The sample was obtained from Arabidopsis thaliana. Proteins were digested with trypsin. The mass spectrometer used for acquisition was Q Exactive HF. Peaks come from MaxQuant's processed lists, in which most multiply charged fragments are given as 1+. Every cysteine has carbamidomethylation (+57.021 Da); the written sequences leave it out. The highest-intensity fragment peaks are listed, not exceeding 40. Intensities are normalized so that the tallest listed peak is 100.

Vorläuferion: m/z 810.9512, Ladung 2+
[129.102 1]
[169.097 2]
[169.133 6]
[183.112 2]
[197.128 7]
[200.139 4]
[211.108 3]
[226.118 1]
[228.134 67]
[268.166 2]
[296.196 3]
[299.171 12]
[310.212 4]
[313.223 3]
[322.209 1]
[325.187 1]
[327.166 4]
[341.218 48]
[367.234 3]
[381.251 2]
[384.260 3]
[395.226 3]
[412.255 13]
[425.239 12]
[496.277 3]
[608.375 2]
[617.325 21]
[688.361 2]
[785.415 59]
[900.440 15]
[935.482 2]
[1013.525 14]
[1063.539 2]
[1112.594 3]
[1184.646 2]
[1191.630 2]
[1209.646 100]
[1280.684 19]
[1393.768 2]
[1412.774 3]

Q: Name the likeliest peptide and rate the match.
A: INIAPVLDPAPSSAQK
How sure: near certain

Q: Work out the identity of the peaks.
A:
129.102,y1-H2O
169.097,int. AP
169.133,int. PV-CO
197.128,int. PV
200.139,a2
211.108,b2-NH3
228.134,b2
268.166,int. APV
299.171,int. NIA
310.212,int. PVL
313.223,a3
341.218,b3
381.251,int. IAPV
384.260,a4
395.226,b4-NH3
412.255,b4
425.239,int. PVLD
608.375,b6
617.325,y6
688.361,y7
785.415,y8
900.440,y9
1013.525,y10
1112.594,y11
1191.630,y12-H2O
1209.646,y12
1280.684,y13
1393.768,y14

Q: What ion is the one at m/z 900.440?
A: m/z 900.440 is assigned as y9, that is, the last 9 residues (DPAPSSAQK), charge 1+.

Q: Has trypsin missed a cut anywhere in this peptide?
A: No missed sites.

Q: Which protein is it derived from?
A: Protein HOMOLOG OF MAMMALIAN LYST-INTERACTING PROTEIN 5 (LIP5, Q9SZ15), residues 350 to 365 (not unique: other genes encoding it, 2).

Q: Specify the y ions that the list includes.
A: y6, y7, y8, y9, y10, y11, y12, y13 and y14.